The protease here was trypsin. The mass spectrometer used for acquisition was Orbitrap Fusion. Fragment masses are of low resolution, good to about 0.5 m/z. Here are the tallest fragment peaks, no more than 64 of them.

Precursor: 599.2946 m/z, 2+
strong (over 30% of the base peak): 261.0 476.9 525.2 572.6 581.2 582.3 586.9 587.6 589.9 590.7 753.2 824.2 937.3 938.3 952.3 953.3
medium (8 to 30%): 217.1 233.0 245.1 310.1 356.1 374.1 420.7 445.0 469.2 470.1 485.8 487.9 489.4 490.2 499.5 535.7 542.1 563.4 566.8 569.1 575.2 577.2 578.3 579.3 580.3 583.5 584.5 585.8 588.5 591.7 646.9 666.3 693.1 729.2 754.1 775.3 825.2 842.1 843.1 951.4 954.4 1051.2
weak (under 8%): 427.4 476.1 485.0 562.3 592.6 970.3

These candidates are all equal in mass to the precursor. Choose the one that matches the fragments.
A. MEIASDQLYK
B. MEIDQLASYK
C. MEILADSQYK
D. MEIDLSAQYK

Chosen: A (MEIASDQLYK).

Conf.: firm, 99%
Peak identities: 233.0 (a2) | 261.0 (b2) | 310.1 (y2) | 356.1 (b3-H2O) | 374.1 (b3) | 445.0 (b4) | 469.2 (y8²⁺) | 589.9 (prec-H2O²⁺) | 666.3 (y5) | 753.2 (y6) | 754.1 (y6+i) | 775.3 (b7) | 824.2 (y7) | 825.2 (y7+i) | 937.3 (y8) | 938.3 (y8+i) | 1051.2 (b9)